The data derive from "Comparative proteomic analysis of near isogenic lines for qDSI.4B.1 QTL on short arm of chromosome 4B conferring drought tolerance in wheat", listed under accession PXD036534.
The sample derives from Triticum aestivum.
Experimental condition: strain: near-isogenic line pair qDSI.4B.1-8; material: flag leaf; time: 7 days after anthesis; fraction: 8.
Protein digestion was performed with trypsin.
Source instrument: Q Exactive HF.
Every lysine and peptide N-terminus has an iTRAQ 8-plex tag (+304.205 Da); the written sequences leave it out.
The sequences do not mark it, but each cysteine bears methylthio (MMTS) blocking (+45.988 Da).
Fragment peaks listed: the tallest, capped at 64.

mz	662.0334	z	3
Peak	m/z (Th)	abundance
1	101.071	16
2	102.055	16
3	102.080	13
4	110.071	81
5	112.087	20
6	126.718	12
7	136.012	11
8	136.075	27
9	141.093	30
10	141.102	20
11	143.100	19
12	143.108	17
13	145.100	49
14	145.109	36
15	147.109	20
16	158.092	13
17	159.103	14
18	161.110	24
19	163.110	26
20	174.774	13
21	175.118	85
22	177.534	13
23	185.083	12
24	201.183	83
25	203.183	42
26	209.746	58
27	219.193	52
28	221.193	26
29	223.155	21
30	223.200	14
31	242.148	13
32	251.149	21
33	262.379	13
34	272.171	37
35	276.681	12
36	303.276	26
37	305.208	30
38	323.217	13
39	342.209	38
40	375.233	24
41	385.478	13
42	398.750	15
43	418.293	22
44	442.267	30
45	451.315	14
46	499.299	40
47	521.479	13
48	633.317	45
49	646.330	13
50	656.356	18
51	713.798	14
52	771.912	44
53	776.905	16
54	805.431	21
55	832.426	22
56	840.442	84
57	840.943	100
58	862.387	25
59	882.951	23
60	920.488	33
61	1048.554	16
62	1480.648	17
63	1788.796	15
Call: HIQLAVRNDEELSR - very strong, 99%
Molecular formula: C77[13C]7H142N27[15N]O27
Explained intensity: 28%
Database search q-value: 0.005
Order not shown by the fragments: I2-Q3, A5-R7, N8-D9, L12-S13
Peak identities:
immonium Q: 101.071
immonium E: 102.055
immonium H: 110.071
immonium R-NH3: 112.087
y(1)-NH3: 158.092
y(1): 175.118
b(3)^2: 342.209
y(3): 375.233
b(4)^2: 398.750
b(1): 442.267
y(5): 633.317
prec-NH3^3: 656.356
y(13)^2: 771.912
b(11)^2: 805.431
y(7): 862.387